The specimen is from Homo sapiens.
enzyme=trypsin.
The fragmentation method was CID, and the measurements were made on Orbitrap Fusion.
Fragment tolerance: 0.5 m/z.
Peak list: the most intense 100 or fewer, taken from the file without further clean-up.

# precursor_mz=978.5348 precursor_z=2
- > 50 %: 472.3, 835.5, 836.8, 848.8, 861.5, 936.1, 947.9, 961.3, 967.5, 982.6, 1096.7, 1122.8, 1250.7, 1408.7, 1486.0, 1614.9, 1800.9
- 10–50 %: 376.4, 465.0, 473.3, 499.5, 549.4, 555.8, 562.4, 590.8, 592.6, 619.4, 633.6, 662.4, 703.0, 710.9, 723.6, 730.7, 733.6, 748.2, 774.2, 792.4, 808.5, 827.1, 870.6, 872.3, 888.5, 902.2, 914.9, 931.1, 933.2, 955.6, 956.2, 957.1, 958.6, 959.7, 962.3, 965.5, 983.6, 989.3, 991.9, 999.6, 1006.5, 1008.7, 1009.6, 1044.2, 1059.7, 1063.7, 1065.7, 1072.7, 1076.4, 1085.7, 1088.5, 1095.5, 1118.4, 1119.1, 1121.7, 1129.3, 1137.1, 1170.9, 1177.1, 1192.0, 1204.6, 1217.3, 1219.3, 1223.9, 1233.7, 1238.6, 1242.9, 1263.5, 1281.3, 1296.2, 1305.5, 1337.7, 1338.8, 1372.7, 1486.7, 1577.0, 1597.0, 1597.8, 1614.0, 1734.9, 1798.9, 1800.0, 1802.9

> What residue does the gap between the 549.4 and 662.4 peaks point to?
The residue mass of leucine or isoleucine (L/I) is 113.1, which matches the gap of 113.0.

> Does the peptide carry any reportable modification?
Yes, this peptide has a TMT 6/10/11-plex tag on the N-terminus.

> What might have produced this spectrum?
[TMT6plex]-IEFSEFIQALSVTSR [secure]

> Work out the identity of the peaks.
472.3 b2 | 549.4 y5 | 619.4 b3 | 662.4 y6 | 835.5 b5 | 861.5 y8 | 982.6 b6 | 983.6 b6 isotope | 1121.7 y10 | 1250.7 y11 | 1337.7 y12 | 1614.0 y14

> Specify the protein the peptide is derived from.
Neuronal calcium sensor 1 (NCS1, P62166), residues 80 to 94.

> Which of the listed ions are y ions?
y5, y6, y8, y10, y11, y12 and y14.